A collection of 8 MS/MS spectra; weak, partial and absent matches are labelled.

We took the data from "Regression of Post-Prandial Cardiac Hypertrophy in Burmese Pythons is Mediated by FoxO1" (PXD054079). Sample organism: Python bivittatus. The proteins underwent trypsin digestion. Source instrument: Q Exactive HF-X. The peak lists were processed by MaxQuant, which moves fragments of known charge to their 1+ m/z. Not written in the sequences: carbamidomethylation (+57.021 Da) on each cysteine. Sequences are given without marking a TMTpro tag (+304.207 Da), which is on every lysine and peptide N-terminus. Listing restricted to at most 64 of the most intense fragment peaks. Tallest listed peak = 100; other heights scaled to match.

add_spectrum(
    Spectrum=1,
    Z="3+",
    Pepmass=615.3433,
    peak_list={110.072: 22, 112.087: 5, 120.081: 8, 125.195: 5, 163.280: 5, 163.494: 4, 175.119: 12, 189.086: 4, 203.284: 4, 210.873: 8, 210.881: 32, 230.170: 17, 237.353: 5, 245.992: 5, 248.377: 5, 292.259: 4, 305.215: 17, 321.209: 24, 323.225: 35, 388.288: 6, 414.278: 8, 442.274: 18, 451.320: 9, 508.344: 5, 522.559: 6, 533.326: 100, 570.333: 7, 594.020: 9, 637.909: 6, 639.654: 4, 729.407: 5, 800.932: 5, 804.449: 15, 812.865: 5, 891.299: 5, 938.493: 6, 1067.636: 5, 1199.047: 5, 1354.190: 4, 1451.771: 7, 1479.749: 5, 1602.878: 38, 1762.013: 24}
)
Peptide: none found
Precursor neutral mass: 1843.008 Da

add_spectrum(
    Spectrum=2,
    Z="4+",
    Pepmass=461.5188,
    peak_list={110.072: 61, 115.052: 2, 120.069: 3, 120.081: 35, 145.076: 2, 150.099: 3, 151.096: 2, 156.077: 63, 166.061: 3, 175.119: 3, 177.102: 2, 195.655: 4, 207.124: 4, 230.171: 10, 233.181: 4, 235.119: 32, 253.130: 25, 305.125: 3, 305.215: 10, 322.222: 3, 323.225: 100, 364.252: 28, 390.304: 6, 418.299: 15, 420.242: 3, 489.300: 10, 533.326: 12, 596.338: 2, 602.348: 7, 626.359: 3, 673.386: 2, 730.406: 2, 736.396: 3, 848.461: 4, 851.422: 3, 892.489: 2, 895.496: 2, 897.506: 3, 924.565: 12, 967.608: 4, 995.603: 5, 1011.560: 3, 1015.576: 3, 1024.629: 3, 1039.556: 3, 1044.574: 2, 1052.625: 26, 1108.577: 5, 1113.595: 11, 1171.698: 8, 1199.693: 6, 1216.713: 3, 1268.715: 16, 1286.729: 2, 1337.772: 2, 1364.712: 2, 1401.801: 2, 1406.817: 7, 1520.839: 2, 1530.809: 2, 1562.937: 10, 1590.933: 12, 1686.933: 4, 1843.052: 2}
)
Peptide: no peptide assigned
Precursor neutral mass: 1842.046 Da

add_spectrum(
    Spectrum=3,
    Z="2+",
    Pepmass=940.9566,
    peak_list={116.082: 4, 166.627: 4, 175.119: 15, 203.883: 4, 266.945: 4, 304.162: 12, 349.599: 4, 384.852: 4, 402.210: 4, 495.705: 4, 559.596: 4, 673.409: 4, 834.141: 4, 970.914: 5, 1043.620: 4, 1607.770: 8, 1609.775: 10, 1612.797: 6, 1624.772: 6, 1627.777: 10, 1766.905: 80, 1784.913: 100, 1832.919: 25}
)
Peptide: no reliable match
Precursor neutral mass: 1879.899 Da

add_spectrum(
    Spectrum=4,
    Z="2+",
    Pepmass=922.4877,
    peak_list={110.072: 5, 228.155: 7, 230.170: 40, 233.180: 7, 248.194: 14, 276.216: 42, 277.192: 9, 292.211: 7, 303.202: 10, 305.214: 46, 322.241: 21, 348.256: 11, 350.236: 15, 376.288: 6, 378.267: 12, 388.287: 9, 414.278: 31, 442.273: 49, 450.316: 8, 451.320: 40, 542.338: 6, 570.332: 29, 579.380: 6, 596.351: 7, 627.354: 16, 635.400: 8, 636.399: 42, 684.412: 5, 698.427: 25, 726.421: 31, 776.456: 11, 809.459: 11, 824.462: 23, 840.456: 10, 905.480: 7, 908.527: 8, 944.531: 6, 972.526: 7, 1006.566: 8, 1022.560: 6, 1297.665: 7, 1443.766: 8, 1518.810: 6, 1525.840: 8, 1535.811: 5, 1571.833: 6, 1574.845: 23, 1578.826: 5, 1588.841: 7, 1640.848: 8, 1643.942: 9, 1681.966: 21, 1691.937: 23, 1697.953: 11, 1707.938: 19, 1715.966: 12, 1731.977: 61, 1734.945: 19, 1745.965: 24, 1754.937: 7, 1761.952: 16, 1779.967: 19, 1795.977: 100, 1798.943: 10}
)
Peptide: no confident match
Precursor neutral mass: 1842.961 Da

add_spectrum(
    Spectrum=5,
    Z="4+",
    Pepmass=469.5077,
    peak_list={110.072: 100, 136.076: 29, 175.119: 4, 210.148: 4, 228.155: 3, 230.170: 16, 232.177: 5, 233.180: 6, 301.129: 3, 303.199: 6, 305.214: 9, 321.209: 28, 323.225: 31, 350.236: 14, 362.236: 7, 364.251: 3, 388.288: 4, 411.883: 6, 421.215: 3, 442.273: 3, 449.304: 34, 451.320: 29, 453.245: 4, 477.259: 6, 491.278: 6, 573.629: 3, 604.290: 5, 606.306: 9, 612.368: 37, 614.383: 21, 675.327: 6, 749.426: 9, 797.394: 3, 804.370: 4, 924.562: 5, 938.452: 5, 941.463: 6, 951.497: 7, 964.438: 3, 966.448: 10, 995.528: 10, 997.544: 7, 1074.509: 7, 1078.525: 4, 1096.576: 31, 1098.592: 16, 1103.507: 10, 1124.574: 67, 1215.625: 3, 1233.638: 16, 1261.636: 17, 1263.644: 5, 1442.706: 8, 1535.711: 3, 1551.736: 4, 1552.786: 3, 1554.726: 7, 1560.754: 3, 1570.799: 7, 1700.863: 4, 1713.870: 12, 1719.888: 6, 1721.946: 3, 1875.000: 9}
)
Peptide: no reliable match
Precursor neutral mass: 1874.002 Da

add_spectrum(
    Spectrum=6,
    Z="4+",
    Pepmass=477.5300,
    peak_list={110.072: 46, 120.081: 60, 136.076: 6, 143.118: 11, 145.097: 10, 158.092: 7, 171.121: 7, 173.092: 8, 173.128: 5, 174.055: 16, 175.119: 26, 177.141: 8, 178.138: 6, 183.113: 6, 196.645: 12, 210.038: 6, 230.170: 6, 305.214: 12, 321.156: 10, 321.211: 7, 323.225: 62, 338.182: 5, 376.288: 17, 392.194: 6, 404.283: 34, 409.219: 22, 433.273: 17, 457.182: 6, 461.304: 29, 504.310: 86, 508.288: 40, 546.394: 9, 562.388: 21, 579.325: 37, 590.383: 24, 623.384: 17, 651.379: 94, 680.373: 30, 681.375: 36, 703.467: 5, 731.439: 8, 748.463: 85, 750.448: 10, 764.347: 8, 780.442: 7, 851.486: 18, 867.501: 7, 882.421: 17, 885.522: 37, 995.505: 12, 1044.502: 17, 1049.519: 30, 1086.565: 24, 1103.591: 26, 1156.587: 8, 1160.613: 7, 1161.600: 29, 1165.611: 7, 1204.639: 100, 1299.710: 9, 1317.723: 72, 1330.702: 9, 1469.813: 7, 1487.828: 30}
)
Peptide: not identified
Precursor neutral mass: 1906.091 Da

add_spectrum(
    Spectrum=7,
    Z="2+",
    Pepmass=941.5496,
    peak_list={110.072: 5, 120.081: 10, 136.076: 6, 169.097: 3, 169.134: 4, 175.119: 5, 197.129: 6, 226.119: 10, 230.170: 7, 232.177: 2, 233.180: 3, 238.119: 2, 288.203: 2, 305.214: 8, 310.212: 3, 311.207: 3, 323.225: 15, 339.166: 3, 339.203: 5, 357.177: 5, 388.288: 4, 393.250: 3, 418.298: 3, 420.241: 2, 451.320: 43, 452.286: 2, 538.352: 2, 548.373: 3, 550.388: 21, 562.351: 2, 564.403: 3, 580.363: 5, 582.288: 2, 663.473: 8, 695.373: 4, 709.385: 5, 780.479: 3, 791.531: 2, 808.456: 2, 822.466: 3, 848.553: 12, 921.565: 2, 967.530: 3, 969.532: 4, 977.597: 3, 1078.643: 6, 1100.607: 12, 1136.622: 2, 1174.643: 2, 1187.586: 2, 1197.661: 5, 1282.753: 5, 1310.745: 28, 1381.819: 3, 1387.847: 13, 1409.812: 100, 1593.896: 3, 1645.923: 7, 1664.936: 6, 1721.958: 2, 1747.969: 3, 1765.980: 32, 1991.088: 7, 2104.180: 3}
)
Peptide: unknown
Precursor neutral mass: 1881.085 Da

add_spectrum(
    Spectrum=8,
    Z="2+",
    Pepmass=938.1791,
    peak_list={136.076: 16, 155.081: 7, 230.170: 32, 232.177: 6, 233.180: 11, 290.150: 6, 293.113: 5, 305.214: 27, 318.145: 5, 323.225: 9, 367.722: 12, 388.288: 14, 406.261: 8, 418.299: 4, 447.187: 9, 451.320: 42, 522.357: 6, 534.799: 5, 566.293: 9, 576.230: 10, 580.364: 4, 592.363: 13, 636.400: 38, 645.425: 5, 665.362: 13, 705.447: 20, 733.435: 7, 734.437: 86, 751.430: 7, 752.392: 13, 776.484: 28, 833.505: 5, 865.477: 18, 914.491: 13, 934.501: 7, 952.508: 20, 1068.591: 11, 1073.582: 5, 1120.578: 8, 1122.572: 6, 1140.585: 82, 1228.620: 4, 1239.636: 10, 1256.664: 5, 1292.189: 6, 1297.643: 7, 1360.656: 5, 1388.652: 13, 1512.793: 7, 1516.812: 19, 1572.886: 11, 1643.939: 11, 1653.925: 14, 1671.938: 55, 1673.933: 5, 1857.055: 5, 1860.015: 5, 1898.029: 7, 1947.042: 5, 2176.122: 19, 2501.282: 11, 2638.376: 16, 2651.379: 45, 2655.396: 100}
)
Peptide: unassigned
Precursor neutral mass: 1874.344 Da